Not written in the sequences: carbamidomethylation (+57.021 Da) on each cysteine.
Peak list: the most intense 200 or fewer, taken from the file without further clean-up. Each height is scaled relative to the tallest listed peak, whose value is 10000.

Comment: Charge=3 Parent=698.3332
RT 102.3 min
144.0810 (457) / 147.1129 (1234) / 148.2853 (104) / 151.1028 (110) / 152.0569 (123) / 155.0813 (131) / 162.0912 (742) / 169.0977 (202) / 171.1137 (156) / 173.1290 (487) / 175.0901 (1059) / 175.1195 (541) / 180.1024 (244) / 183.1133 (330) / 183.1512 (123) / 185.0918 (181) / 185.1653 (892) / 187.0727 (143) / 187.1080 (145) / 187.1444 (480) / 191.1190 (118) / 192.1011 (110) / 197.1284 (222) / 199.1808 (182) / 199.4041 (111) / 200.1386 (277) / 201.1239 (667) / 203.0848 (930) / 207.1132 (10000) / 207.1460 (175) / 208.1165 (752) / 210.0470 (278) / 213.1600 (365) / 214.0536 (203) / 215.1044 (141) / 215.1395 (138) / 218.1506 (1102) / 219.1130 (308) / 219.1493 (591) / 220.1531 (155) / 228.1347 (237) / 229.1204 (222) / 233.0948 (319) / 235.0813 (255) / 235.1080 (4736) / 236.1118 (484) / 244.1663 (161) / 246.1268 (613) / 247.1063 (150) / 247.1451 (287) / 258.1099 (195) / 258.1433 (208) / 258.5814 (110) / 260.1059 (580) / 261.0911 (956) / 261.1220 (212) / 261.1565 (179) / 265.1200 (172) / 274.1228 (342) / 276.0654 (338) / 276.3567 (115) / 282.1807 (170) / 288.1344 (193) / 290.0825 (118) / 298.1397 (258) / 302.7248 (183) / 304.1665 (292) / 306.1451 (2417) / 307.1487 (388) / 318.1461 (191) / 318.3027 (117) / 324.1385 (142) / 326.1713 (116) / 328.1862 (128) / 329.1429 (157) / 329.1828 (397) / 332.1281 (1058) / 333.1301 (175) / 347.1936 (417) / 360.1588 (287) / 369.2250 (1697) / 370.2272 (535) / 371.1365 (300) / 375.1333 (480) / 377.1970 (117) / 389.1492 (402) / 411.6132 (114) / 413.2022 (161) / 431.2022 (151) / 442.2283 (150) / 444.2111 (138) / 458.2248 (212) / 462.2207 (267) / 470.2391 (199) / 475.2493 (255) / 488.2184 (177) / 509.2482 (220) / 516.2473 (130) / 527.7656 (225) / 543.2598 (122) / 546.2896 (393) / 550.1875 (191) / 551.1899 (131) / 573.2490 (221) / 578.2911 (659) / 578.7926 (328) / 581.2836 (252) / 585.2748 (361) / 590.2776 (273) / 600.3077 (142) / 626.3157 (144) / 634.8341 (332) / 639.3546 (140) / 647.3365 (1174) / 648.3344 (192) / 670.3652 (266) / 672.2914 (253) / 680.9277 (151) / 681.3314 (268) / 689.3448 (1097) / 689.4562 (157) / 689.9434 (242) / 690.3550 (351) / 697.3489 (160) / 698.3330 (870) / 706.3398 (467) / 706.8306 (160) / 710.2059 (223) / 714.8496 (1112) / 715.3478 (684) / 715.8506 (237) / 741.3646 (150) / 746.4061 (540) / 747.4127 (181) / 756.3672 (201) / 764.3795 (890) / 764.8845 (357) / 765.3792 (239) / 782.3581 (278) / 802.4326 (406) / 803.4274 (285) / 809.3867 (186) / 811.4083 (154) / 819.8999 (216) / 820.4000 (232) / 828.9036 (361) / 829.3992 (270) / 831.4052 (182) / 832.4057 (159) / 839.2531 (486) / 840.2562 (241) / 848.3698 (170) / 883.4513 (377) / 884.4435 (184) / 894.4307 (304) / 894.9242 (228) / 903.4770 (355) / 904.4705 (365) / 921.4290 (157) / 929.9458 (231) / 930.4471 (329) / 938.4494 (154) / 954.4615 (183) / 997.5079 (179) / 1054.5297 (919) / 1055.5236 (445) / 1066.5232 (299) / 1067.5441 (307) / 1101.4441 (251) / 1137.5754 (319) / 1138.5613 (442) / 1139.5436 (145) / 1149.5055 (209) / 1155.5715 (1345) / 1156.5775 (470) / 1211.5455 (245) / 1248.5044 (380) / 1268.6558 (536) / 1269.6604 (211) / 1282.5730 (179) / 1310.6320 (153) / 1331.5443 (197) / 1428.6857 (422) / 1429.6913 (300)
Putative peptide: SFAMEVCLTGNHVTAQEAK, secure, 99%
PTMs: only the fixed ones | Elemental formula: C88H141N25O30S2 | Theoretical neutral mass: 2091.9718 Da | Precursor mass error: +2.9 ppm | Matched intensity: 63% | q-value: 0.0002
Peak identities: 147.11 y1, 175.09 int. AM-CO, 187.14 int. LT-CO, 191.12 int. FA-CO, 197.13 int. LT-H2O, 200.14 y2-H2O, 201.12 y2-NH3, 203.08 int. AM, 207.11 a2, 208.12 a2 iso1, 215.14 int. LT, 218.15 y2, 219.11 int. FA, 229.12 y4-H2O²⁺, 233.09 int. ME-CO, 235.11 b2, 236.11 b2 iso1, 246.13 int. CL-CO, 258.11 int. QE, 260.11 int. VC, 261.09 int. ME, 274.12 int. CL, 288.13 b3-H2O, 306.15 b3, 307.15 b3 iso1, 329.18 y3-H2O, 332.13 int. AME, 333.13 int. AME iso1, 347.19 y3, 360.16 int. MEV, 371.14 int. EVC-H2O, 389.15 int. EVC, 458.22 y4-NH3, 475.25 y4, 527.77 y10²⁺, 546.29 y5, 578.29 y11²⁺, 578.79 y11²⁺ iso1, 626.32 y12-NH3²⁺, 634.83 y12²⁺, 647.34 y6, 648.33 y6 iso1, 698.33 p³⁺, 706.34 y13-NH3²⁺, 714.85 y13²⁺, 715.35 y13²⁺ iso1, 715.85 y13²⁺ iso2, 746.41 y7, 747.41 y7 iso1, 764.38 y14²⁺, 764.88 y14²⁺ iso1, 765.38 y14²⁺ iso2, 819.90 y15-H2O²⁺, 820.40 y15-H2O²⁺ iso1, 828.90 y15²⁺, 829.40 y15²⁺ iso1, 894.43 y16²⁺, 894.92 y16²⁺ iso1, 921.43 y17-NH3²⁺, 929.95 y17²⁺, 930.45 y17²⁺ iso1, 997.51 y9, 1054.53 y10, 1137.58 y11-H2O, 1138.56 y11-NH3, 1155.57 y11, 1156.58 y11 iso1, 1268.66 y12, 1269.66 y12 iso1, 1428.69 y13, 1429.69 y13 iso1

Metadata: Organisms in this study: Caenorhabditis elegans and Homo sapiens. Proteins were subjected to digestion with trypsin. The mass spectrometer used was Q Exactive HF, with HCD as the fragmentation method.